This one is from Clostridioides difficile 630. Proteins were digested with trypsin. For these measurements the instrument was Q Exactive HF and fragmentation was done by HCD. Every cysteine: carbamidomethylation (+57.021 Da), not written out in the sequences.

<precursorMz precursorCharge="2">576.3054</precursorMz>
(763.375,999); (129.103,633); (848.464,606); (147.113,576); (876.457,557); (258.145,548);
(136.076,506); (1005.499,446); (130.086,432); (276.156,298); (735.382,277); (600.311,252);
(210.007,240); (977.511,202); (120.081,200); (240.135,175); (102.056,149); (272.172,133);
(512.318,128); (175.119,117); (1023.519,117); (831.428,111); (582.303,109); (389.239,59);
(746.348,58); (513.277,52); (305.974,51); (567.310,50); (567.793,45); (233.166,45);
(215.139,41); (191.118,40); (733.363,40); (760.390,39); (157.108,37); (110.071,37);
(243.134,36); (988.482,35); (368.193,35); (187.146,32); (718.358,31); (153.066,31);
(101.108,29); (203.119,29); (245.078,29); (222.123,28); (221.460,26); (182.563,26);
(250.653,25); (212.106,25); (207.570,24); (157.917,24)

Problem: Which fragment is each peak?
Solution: {"immonium K": 101.108, "immonium E": 102.056, "y1-H2O": 129.103, "y1-NH3": 130.086, "immonium Y": 136.076, "y1": 147.113, "int LE-CO": 215.139, "int LE": 243.134, "y2-H2O": 258.145, "y2": 276.156, "y3": 389.239, "b4": 513.277, "prec-NH3++": 567.793, "b5-H2O": 582.303, "b5": 600.311, "a6": 735.382, "b6-NH3": 746.348, "b6": 763.375, "a7": 848.464, "b7": 876.457, "a8": 977.511, "b8-NH3": 988.482, "b8": 1005.499}

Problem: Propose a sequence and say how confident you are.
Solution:
  RNLESYIEK (prob. 99%)

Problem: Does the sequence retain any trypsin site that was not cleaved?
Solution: After R1; 1 in total.

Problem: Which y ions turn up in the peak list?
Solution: y1, y2 and y3.